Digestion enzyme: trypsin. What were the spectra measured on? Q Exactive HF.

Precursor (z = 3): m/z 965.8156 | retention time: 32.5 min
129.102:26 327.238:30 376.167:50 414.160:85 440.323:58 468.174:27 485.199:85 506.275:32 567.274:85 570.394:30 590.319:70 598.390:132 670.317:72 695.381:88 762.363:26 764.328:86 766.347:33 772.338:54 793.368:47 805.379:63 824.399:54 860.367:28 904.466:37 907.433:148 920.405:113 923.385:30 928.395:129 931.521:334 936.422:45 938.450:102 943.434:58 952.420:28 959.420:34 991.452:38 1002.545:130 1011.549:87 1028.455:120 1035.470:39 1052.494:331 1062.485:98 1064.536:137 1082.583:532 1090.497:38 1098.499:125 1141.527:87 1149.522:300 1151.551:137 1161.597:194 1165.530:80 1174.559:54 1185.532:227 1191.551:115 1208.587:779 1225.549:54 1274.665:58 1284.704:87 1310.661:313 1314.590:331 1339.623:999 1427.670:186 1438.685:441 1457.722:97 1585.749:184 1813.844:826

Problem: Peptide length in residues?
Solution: 27 residues in total.

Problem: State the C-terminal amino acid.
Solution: That is lysine (K).

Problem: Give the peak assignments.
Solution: y5 567.274; y6 +K 695.381; y7 +E 824.399; y8 +N 938.450; y9 +N 1052.494; y10 +V 1151.551; y11 +G 1208.587; y12 +M 1339.623; y12^2 670.317; y13 +V 1438.685; y14 +F 1585.749; y14^2 793.368; y16 +PM 1813.844; y16^2 907.433; y21^2 1149.522; b3 +KVV 327.238; b4 +I 440.323; b6 +SA 598.390; b10 1011.549; b10^2 506.275; b11 +A 1082.583; b12^2 +P 590.319; b13 +M 1310.661; b14 +F 1457.722; y1-18 129.102; y9-17 1035.470; y11-17 1191.551; y18-18^2 991.452; a6 570.394; PMF internal 376.167; PSND internal 414.160; PSNDA internal 485.199

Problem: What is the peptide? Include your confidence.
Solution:
1) KVVISAPSNDAPMFVMGVNNEKYDAAK	99%

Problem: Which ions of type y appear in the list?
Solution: y5, y6, y7, y8, y9, y10, y11, y12, y13, y14, y16 and y21.

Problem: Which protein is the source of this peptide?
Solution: Glyceraldehyde-3-phosphate dehydrogenase (PPAR00522_LOCUS9514, A0A7S0V1G1, Polytomella parva), residues 145 to 171 (not unique: other genes encoding it, 1).

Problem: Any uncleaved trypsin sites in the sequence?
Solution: The missed-cleavage count is 2, with no cut after K1 and K22.

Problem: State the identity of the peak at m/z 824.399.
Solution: The signal at m/z 824.399 is annotated y7: the last 7 residues (EKYDAAK), charge 1+.